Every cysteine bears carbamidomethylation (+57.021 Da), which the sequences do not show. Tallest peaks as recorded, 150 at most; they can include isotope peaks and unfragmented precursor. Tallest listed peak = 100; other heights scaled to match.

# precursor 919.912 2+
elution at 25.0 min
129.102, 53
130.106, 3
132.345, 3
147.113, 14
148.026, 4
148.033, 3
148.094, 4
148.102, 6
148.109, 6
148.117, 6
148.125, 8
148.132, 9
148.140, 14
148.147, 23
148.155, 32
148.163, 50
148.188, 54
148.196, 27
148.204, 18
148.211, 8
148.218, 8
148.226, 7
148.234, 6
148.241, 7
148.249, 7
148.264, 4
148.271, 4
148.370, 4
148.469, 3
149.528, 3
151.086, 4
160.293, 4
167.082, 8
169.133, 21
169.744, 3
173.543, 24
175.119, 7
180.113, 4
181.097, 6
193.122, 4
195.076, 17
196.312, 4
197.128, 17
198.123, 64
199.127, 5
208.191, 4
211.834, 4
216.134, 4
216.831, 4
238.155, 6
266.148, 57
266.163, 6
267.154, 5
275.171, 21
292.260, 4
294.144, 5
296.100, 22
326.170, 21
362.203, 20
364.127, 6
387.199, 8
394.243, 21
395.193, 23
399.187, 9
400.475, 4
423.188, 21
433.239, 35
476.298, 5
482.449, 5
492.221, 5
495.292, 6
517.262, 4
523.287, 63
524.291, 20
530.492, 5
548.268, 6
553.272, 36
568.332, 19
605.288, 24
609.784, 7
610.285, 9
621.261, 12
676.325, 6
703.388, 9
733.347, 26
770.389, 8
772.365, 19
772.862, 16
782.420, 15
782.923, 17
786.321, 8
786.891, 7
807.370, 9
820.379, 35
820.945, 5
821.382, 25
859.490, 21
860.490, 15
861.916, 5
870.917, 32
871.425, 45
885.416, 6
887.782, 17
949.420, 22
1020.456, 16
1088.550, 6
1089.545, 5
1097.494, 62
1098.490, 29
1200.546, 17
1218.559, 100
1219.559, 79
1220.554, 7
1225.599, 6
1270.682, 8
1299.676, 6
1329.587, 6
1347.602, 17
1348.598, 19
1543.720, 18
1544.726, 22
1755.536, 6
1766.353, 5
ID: KS(ph)PVEPTAESGAGDASGAK
Est. probability: 0.70
Alternative assignments: another sequence or form, probability 0.30
Interpreted peaks: y1 147.113 | y3 275.171 | y4 362.203 | y5 433.239 | y6 548.268 | y7 605.288 | y8 676.325 | y9 733.347 | y10 820.379 | y11 949.420 | y12 1020.456 | y14 1218.559 | y14^2 609.784 | y15 1347.602 | y17 1543.720 | y17^2 772.365 | b2 296.100 | b4 492.221 | b5 621.261 | y1-18 129.102 | y14-18 1200.546 | y15-18 1329.587 | b2-98 198.123 | b4-98 394.243 | b5-98 523.287 | prec-98^2 870.917 | internal PVE 326.170 | internal S(ph)PV 364.127 | internal EPTA 399.187 | y1-18 isotope 130.106 | b2-98 isotope 199.127 | b5-98 isotope 524.291 | y14^2 isotope 610.285 | y17^2 isotope 772.862 | y10 isotope 821.382 | prec-98^2 isotope 871.425 | y14 isotope 1219.559 | y14 2nd isotope 1220.554 | y15 isotope 1348.598 | y17 isotope 1544.726

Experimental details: Digested with trypsin. For these measurements the instrument was Orbitrap Fusion.